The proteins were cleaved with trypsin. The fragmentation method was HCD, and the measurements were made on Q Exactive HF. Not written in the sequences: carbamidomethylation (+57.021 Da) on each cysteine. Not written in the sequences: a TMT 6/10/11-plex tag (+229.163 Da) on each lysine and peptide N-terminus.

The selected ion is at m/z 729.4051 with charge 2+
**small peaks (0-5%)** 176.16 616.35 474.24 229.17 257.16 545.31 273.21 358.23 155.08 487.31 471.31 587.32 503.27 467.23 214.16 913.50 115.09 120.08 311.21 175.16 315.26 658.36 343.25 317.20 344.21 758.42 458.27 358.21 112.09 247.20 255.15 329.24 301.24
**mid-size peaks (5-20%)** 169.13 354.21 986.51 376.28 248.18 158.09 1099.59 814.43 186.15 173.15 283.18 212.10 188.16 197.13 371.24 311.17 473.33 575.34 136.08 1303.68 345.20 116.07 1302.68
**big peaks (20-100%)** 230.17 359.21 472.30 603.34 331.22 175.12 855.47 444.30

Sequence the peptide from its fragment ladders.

For the precursor at m/z 729.4051 in charge state 2+, the neutral mass is 1456.796 Da.

y ions in order from the C-terminus, measured from water plus a proton (19.018):
y1 175.12: +156.10 = R
y3 371.24: +196.12 = a gap that may be P + V (this step gives no order)
y4 458.27: +87.03 = S
y? 758.42: +300.15 = an unresolved gap
y? 855.47: +97.05 = P
y? 986.51: +131.04 = M
y? 1099.59: +113.08 = L/I
The last y ion falls 358.21 short of MH+, which corresponds to E with the terminal +229.16

For the b series, read from the N-terminus and start from a proton (1.007):
b1 359.21: +358.20 = E with the terminal +229.16
b2 472.30: +113.09 = L/I
b3 603.34: +131.04 = M
b? 814.43: +211.09 = a gap that may be N + P (this step gives no order)
b? 913.50: +99.07 = V

The complement of y 758.42 lies 114.04 from b 814.43: maybe N, or G + G
The complement of y 458.27 lies 87.04 from b 913.50: S

Sequence with mass gaps: ELMP[114.04]VSS[196.12]R. L is written for L/I.

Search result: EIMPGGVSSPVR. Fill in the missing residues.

GG accounts for the 114.04 gap (calc. 114.043).
PV accounts for the 196.12 gap (calc. 196.121).
Peptide mass: 1456.791 Da (calculated).

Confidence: 99%
Interpreted peaks: 175.12 [y1], 371.24 [y3], 458.27 [y4], 758.42 [y8], 855.47 [y9], 986.51 [y10], 1099.59 [y11], 359.21 [b1], 472.30 [b2], 603.34 [b3], 814.43 [b6], 913.50 [b7], 158.09 [y1-NH3], 257.16 [y2-NH3], 354.21 [y3-NH3], 331.22 [a1], 444.30 [a2], 575.34 [a3], 155.08 [PG internal], 169.13 [PV-CO internal], 197.13 [PV internal], 212.10 [PGG internal], 311.17 [PGGV internal], 112.09 [immonium R-NH3], 230.17 [tag ion]